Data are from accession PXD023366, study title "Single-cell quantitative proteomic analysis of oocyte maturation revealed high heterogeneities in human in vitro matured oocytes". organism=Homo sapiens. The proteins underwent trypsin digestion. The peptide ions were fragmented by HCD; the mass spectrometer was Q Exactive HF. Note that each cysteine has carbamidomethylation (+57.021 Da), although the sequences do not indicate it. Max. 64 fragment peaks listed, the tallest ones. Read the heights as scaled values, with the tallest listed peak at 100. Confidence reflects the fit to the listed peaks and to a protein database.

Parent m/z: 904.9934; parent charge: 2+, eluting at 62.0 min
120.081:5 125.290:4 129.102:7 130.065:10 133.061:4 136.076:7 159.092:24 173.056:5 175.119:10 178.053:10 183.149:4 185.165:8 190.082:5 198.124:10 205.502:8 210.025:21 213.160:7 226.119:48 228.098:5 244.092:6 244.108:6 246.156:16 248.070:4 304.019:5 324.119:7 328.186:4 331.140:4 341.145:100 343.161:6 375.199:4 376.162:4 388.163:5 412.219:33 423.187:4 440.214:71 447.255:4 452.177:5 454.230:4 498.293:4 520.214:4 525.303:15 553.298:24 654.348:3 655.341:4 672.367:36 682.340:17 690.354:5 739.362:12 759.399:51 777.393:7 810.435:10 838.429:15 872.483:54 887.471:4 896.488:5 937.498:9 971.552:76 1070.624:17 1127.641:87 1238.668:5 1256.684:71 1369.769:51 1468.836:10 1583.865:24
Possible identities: {"PQDVLEGVVLSPSLEAR": 0.99}
Modifications: none; Monoisotopic mass: 1807.9680 Da; Precursor error: +2.4 ppm; Intensity explained: 83%; Bond coverage: 13 of 16; Neutral mass: 1807.972 Da; Order not fixed by the main ion series: P1-Q2, P12-L14
Ions assigned:
- 175.119: y(1)
- 246.156: y(2)
- 375.199: y(3)
- 672.367: y(6)
- 759.399: y(7)
- 872.483: y(8)
- 971.552: y(9)
- 1070.624: y(10)
- 1127.641: y(11)
- 1256.684: y(12)
- 1369.769: y(13)
- 1468.836: y(14)
- 1583.865: y(15)
- 226.119: b(2)
- 341.145: b(3)
- 440.214: b(4)
- 553.298: b(5)
- 682.340: b(6)
- 739.362: b(7)
- 838.429: b(8)
- 937.498: b(9)
- 655.341: y(6)-NH3
- 1238.668: y(12)-H2O
- 324.119: b(3)-NH3
- 423.187: b(4)-NH3
- 198.124: a(2)
- 412.219: a(4)
- 525.303: a(5)
- 654.348: a(6)
- 810.435: a(8)
- 185.165: internal-VL-CO
- 213.160: internal-VL
- 244.092: internal-QD
- 328.186: internal-DVL
- 343.161: internal-QDV